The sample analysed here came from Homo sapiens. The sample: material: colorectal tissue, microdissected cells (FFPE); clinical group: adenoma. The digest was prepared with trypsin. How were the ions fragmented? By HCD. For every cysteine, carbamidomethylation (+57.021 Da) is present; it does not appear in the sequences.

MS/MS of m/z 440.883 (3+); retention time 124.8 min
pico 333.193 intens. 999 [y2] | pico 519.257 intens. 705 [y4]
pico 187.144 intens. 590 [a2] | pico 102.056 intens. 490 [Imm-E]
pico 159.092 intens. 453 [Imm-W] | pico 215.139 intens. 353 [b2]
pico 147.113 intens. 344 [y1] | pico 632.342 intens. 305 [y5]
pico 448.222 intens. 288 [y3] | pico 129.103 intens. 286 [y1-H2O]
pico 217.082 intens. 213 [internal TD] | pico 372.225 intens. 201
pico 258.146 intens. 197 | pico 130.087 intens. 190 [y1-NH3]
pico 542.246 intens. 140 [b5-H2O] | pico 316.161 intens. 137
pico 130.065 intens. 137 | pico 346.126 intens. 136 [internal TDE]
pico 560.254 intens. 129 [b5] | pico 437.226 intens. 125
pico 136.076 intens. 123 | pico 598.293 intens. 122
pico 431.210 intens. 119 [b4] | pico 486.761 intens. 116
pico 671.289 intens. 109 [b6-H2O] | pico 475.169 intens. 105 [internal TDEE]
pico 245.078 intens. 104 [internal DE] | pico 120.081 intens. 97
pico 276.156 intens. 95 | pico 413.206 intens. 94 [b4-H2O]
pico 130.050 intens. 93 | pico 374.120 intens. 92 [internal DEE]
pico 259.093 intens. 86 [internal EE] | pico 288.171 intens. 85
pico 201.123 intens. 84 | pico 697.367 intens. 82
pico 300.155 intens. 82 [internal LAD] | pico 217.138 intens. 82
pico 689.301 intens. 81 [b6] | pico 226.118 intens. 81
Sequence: TLTDEELADWK
Reliability: secure, 99%
Alternatives: n/a
Mods: none
Monoisotopic mass: 1319.6245 Da
Matched intensity: 78%
Species: Homo sapiens
Order not shown by the fragments: T1-L2, T3-D4